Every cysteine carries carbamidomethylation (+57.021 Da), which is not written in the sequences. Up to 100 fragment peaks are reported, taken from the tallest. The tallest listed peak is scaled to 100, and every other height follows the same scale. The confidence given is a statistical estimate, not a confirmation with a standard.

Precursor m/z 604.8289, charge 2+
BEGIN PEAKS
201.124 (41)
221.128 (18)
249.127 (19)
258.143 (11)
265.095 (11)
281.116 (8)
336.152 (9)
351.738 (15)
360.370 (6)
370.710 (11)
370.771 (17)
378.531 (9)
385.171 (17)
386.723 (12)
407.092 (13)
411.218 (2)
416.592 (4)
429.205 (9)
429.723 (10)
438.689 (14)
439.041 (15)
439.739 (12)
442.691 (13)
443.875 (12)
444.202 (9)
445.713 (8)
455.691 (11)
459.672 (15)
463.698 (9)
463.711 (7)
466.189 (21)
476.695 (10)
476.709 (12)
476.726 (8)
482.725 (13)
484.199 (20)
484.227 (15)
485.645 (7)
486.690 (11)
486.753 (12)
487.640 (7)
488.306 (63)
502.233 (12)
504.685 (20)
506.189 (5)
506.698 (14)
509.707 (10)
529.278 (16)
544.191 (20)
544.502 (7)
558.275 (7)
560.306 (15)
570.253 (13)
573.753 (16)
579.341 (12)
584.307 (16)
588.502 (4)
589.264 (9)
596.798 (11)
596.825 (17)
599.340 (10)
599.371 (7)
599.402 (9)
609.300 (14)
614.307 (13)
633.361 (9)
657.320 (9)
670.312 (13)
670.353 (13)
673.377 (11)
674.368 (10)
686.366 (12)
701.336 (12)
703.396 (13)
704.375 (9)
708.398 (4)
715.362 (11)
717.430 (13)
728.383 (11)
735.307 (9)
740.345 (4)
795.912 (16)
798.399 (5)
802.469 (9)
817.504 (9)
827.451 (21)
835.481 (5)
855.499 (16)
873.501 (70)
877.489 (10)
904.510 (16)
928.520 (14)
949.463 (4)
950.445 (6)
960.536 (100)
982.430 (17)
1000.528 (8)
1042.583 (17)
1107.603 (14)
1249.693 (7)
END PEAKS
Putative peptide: TFSGLSQDLLK (prob. 99%)
Formula: C54H89N13O18; Mass error: -1.3 ppm; Explained intensity: 25%; Cleavages seen: 6 of 10; From protein: Caprin family member 2 (CAPRIN2, A0A3Q1MWB6); Protein's organism: Bos taurus; Observed mass: 1207.643 Da; Residues whose order the peaks leave open: G4-L5, S6-Q7, D8-L9, L10-K11
Ion assignments: a2 (221.128), int. SGL (258.143), b3 (336.152), y4 (488.306), y5-NH3 (599.340), y6-NH3 (686.366), y6 (703.396), y8-H2O (855.499), y8 (873.501), b9 (949.463), y9 (960.536), y10 (1107.603)

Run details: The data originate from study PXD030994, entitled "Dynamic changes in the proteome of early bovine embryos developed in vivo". The origin of the sample is Bos taurus. The sample: strain: Holstein (donor dams); material: pooled embryos; setting: developed in vivo; time: 8-12 cell stage. Peptides were produced with trypsin as the protease. Measurements were performed with timsTOF Pro as the instrument.